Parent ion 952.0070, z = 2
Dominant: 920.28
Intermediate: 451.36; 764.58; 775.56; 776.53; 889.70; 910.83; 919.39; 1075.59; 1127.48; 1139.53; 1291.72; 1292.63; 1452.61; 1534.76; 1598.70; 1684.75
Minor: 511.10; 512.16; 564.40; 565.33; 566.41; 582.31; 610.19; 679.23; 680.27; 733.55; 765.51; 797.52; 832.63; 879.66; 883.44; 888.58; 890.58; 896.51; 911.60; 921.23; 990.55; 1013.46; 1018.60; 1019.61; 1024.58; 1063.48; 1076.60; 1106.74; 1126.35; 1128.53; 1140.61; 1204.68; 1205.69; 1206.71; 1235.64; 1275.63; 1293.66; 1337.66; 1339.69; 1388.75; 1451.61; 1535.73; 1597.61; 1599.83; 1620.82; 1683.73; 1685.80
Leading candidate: [iTRAQ8plex]-SEM[Oxidation]EVQDAELK[iTRAQ8plex] [0.90]
PTMs: an iTRAQ 8-plex tag on the N-terminus, oxidation on M3 and an iTRAQ 8-plex tag on K11 | Calculated mass: 1901.9866 Da | Share of listed intensity explained: 19% | Protein match: Proliferation-associated protein 2G4 (Pa2g4, Q6AYD3) | Position in protein: 345-355 | Residues the ladder does not order: S1-M3, A8-E9
What each peak is: 451.36 (y1), 564.40 (y2), 764.58 (y4), 879.66 (y5), 1106.74 (y7), 1235.64 (y8), 797.52 (b4), 896.51 (b5), 1024.58 (b6), 1139.53 (b7), 1339.69 (b9), 1452.61 (b10), 990.55 (y6-NH3), 765.51 (y4 M+1), 1140.61 (b7 M+1)

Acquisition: This one is from Rattus rattus. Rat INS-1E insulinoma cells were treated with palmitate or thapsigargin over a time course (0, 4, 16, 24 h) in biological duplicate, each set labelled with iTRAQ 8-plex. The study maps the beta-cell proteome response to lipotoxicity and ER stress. The sample: material: INS-1E insulinoma cells; strain: INS-1E. Proteins were cut into peptides with trypsin. The instrument in this experiment was LTQ Orbitrap Velos; ions were fragmented by CID. Expect fragment mass errors of up to 0.5 m/z.